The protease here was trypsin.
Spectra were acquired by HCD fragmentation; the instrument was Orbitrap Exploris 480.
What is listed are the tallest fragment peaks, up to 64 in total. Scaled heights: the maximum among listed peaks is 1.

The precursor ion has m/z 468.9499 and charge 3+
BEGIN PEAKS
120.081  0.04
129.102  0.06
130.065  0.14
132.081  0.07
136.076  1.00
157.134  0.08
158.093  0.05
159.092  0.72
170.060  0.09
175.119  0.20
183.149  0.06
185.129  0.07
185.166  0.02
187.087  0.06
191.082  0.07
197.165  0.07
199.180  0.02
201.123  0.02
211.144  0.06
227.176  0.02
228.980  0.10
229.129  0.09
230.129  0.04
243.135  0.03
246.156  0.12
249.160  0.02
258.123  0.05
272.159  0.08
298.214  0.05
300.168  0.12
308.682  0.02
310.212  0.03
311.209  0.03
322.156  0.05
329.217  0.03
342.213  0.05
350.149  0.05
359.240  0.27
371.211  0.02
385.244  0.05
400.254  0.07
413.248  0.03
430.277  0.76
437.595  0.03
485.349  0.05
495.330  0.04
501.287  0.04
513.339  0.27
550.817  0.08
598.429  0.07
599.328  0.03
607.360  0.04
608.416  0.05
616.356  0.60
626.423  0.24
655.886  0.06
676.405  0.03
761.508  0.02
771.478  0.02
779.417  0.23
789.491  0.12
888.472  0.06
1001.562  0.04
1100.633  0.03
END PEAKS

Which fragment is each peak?
175.12 (y1 +R) | 246.16 (y2 +A) | 359.24 (y3 +L) | 430.28 (y4 +A) | 616.36 (y5 +W) | 308.68 (y5++) | 779.42 (y6 +Y) | 329.22 (b3 +KSL) | 400.25 (b4 +A) | 513.34 (b5 +L) | 626.42 (b6 +L) | 789.49 (b7 +Y) | 158.09 (y1-NH3) | 229.13 (y2-NH3) | 342.21 (y3-NH3) | 413.25 (y4-NH3) | 599.33 (y5-NH3) | 300.17 (y5-NH3++) | 311.21 (b3-H2O) | 495.33 (b5-H2O) | 608.42 (b6-H2O) | 771.48 (b7-H2O) | 598.43 (a6) | 157.13 (int LA-CO) | 185.13 (int LA) | 199.18 (int LL-CO) | 201.12 (int SL) | 227.18 (int LL) | 230.13 (int WA-CO) | 258.12 (int WA) | 272.16 (int SLA) | 298.21 (int LAL) | 322.16 (int YW-CO) | 350.15 (int YW) | 371.21 (int WAL) | 385.24 (int SLAL) | 136.08 (imm(Y)) | 159.09 (imm(W))

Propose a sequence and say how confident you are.
KSLALLYWALAR (prob. 99%)

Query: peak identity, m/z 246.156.
Ion: y2. m/z: 246.156. Corresponds to the last 2 residues (AR), charge 1+.